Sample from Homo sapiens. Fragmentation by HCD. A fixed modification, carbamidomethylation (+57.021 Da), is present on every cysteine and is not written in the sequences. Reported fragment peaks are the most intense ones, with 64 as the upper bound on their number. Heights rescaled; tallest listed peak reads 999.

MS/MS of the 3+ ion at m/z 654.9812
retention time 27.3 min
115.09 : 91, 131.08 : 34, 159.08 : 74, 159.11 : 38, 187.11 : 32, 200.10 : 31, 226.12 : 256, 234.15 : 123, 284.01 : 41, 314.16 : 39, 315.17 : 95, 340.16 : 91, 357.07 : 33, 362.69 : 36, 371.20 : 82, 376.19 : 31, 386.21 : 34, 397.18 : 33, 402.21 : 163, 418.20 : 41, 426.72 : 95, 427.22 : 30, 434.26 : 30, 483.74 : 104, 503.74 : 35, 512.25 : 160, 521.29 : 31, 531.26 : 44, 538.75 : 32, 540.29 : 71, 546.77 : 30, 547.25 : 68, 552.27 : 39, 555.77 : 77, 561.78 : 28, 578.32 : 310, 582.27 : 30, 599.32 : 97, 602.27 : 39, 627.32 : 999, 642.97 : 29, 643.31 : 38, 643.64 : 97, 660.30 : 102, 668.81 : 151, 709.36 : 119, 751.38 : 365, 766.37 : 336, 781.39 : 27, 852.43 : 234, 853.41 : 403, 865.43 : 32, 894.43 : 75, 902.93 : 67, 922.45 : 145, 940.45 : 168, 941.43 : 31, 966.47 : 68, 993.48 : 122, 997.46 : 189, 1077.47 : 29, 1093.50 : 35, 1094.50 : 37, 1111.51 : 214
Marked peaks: 627.32: b6+; 853.41: y9+; 766.37: y8+; 578.32: y6+; 226.12: internal PQ; 852.43: b8+; 1111.51: y12+; 997.46: y11+; 940.45: y10+; 402.21: b4+; 512.25: b10++; 668.81: y14++; 234.15: y2+; 709.36: y7+; 483.74: b9++; 660.30: y14-NH3++; 426.72: b8++; 340.16: internal PQN; 555.77: b11++; 894.43: y18-NH3++; 159.08: b2+; 547.25: b11-NH3++; 966.47: b9+; 902.93: y18++; 418.20: b8-NH3++; 314.16: b6++; 159.11: internal VS-CO; 1094.50: b11-NH3+ 13C; 362.69: b7++; 1093.50: b11-NH3+; 503.74: b10-NH3++; 131.08: a2+; 397.18: internal PQNG; 187.11: internal VS; 521.29: y5+; 434.26: y4+; 546.77: b11-H2O++
Possible sequences:
1. ASSRPQPQNGSSGMGSTVSK: almost certain, 99%
PTMs: none
Formula: C77H131N27O31S
Protein match: Replication protein A 70 kDa DNA-binding subunit (RPA1, P27694)
Position in protein: 138-157
Observed mass: 1961.922 Da